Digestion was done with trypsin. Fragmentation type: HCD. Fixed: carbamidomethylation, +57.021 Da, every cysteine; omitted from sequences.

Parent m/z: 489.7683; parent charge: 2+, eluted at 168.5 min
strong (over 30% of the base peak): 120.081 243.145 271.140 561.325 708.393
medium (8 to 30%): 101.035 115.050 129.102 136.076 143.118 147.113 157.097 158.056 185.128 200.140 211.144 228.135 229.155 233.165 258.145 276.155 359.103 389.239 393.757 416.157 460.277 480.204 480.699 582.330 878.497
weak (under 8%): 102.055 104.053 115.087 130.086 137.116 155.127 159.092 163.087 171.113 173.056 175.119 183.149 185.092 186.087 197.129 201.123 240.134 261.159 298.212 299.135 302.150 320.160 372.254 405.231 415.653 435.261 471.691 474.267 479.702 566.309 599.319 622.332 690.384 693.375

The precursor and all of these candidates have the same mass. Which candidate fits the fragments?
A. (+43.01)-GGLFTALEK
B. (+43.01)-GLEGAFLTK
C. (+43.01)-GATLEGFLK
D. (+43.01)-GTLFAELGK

A
Matched ions (b and y): 10 for A, 3 for B, 3 for C and 3 for D.

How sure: almost certain
Fragment ions:
| m/z | ion |
|---|---|
| 101.035 | b1 |
| 102.055 | imm(E) |
| 120.081 | imm(F) |
| 129.102 | y1-H2O |
| 130.086 | y1-NH3 |
| 143.118 | internal-GL-CO |
| 147.113 | y1 |
| 158.056 | b2 |
| 171.113 | internal-GL |
| 185.128 | internal-AL |
| 233.165 | internal-LF-CO |
| 243.145 | a3 |
| 258.145 | y2-H2O |
| 261.159 | internal-LF |
| 271.140 | b3 |
| 276.155 | y2 |
| 302.150 | internal-FTA-H2O |
| 320.160 | internal-FTA |
| 389.239 | y3 |
| 460.277 | y4 |
| 561.325 | y5 |
| 690.384 | y6-H2O |
| 708.393 | y6 |
| 878.497 | y8 |